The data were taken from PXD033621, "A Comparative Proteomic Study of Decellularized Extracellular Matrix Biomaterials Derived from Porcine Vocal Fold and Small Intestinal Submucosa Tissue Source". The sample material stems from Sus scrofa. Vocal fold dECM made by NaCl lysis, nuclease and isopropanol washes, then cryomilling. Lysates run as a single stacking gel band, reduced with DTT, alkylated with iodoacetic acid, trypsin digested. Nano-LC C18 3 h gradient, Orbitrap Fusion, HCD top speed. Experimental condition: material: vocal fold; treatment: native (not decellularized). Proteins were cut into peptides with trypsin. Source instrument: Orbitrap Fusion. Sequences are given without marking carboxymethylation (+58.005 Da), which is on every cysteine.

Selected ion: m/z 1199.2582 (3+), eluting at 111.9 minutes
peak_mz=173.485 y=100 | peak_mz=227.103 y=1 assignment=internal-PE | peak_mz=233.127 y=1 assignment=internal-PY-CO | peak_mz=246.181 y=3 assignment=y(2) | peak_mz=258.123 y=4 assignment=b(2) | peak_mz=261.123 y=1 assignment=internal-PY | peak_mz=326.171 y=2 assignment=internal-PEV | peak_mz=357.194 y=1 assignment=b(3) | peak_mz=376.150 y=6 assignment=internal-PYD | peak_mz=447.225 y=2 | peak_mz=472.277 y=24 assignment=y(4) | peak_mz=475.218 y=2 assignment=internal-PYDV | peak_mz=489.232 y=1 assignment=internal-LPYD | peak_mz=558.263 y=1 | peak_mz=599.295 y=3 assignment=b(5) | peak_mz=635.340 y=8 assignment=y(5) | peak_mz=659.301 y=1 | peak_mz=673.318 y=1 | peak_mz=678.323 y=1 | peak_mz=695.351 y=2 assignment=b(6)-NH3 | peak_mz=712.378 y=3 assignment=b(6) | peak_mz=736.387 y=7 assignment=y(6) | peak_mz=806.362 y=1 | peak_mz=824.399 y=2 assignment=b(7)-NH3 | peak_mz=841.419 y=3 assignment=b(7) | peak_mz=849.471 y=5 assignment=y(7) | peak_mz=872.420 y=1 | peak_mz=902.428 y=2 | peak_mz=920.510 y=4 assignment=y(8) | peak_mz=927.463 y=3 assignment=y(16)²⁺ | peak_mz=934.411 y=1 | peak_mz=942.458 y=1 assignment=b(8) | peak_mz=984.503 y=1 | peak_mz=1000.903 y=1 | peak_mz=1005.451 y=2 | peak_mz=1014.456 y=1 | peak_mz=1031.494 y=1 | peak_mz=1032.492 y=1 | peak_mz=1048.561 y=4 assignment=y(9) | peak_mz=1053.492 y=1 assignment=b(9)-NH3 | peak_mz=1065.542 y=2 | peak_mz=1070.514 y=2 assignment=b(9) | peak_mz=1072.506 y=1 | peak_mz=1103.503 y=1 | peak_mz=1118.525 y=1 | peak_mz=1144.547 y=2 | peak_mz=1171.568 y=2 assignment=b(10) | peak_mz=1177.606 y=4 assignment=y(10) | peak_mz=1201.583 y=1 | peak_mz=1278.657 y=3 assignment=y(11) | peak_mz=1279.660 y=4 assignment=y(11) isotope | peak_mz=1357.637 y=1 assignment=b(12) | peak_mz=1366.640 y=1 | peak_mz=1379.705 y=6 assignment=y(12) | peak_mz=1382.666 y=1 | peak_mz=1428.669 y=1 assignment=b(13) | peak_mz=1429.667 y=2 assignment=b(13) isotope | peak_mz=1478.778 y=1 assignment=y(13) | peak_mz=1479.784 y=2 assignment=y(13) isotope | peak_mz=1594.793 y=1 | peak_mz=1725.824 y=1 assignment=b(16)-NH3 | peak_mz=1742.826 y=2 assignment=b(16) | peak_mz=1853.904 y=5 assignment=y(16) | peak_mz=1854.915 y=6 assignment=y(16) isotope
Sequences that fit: {"AWVNQLETQTGEASNLPYDVTTEQALTYPEVK": "99%"}
Modifications: none; Mass error: +4.5 ppm; Bonds covered: 22 of 31; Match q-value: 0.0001; Neutral mass: 3594.753 Da